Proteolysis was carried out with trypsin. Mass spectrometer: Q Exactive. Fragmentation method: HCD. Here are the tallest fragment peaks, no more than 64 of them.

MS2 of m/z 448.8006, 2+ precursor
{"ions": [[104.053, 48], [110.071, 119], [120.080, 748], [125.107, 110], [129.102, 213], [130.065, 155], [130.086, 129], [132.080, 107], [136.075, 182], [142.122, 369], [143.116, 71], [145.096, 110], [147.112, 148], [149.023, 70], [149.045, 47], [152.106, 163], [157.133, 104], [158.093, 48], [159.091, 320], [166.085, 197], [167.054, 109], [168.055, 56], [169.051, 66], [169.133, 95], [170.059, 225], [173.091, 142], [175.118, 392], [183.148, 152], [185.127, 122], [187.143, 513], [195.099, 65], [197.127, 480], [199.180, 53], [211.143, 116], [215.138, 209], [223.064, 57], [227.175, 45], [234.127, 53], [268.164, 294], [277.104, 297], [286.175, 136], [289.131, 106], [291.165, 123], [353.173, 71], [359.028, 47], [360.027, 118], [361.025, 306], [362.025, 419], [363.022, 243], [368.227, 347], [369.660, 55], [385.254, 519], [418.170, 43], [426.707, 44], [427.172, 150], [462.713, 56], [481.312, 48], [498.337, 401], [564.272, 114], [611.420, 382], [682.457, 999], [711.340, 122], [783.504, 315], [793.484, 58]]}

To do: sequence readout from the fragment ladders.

Neutral precursor mass: 895.587 Da, from m/z 448.8006 at charge 2+.

Starting from water plus a proton (19.018), the y series reads from the C-terminus:
y1 175.118: +156.100 = R
y3 385.254: +210.136 = a gap (could be L/I + P, in either order)
y4 498.337: +113.083 = L/I
y5 611.420: +113.083 = L/I
y6 682.457: +71.037 = A
y7 783.504: +101.047 = T
Step from the final y ion to the whole peptide (MH+): 113.09 = L/I

Stepping through the b ions from the N-terminus, beginning from a proton (1.007):
b2 215.138: +214.131 = a gap (could be L/I + T, in either order)
b3 286.175: +71.037 = A

The steps fix LTALL(210.136 Da)R, where a mass stands for residues that they leave open. Each L may be isoleucine.

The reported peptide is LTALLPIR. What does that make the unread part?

PI weighs 210.137, for the gap of 210.136.
The peptide's calculated mass is 895.585 Da.

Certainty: 0.99
Ion assignments:
ion	m/z
y1	175.118
y3	385.254
y4	498.337
y5	611.420
y6	682.457
y7	783.504
b2	215.138
b3	286.175
y1-NH3	158.093
y3-NH3	368.227
y4-NH3	481.312
b2-H2O	197.127
b3-H2O	268.164
a2	187.143
internal-TA-CO	145.096
internal-AL-CO	157.133
internal-TA	173.091
internal-LP-CO	183.148
internal-AL	185.127
internal-LL-CO	199.180
internal-LP	211.143
internal-LL	227.175